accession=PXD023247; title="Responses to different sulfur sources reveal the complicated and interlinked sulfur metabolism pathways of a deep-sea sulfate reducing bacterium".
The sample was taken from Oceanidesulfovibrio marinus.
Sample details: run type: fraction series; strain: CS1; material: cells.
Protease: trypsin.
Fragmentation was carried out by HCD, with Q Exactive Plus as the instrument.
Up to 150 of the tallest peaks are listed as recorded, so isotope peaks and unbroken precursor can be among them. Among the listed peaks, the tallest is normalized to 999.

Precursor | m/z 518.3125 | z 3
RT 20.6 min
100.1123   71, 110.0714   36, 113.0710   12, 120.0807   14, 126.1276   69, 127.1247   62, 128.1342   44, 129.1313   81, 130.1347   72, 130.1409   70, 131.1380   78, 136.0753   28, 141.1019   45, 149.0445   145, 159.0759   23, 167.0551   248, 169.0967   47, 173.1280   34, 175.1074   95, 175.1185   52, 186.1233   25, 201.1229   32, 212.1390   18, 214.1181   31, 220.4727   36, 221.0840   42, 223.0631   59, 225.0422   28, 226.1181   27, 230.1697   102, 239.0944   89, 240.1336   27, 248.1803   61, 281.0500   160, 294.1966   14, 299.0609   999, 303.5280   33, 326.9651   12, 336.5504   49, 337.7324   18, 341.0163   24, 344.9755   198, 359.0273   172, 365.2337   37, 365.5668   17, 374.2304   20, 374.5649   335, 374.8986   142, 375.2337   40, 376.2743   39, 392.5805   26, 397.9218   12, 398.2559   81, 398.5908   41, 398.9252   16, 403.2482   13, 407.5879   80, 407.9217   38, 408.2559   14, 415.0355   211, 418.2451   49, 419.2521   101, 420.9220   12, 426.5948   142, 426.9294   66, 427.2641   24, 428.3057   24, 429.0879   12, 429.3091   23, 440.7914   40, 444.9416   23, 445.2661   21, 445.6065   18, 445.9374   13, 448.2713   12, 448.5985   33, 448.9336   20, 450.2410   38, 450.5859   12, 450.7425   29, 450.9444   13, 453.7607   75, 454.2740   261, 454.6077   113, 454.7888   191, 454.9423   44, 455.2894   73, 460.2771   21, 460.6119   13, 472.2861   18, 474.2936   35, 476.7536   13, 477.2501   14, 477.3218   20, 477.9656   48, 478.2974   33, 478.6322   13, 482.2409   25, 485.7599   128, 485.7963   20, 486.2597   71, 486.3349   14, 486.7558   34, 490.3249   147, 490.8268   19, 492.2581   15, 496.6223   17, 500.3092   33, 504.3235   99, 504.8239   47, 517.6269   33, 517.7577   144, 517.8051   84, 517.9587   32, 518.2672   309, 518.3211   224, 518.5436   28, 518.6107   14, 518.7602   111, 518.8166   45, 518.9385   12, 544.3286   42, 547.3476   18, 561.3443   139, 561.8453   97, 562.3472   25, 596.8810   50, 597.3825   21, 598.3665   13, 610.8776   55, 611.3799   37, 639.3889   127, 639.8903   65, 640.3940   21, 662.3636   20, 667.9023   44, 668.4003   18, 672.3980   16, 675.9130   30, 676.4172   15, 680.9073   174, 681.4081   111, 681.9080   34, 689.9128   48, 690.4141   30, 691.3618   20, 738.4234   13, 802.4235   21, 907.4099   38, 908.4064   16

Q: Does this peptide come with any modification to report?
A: Yes: a TMT 6/10/11-plex tag on the N-terminus and a TMT 6/10/11-plex tag on K2.

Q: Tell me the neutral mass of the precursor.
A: 1551.916 Da. Working: subtract the proton mass 1.00728 from the m/z, then multiply by 3.

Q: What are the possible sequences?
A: (+229.16)-SK(+229.16)PHVNVGTVG, firm, 99%

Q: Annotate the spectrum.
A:
- y2, 175.1074
- b2++, 337.7324
- b4++, 454.7888
- b5++, 504.3235
- b6++, 561.3443
- b7++, 610.8776
- b8++, 639.3889
- b9++, 689.9128
- b9-H2O++, 680.9073
- immonium H, 110.0714
- intact tag, 230.1697
- tag reporter, 126.1276
- tag reporter, 127.1247
- tag reporter, 128.1342
- tag reporter, 129.1313
- tag reporter, 130.1347
- tag reporter, 130.1409
- tag reporter, 131.1380
- b4++ M+1, 455.2894
- b5++ M+1, 504.8239
- b6++ M+1, 561.8453
- b6++ M+2, 562.3472
- b7++ M+1, 611.3799
- b8++ M+1, 639.8903
- b8++ M+2, 640.3940
- b9-H2O++ M+1, 681.4081
- b9-H2O++ M+2, 681.9080
- b9++ M+1, 690.4141

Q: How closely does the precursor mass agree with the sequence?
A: The error is +1.2 ppm, given a calculated m/z of 518.3119.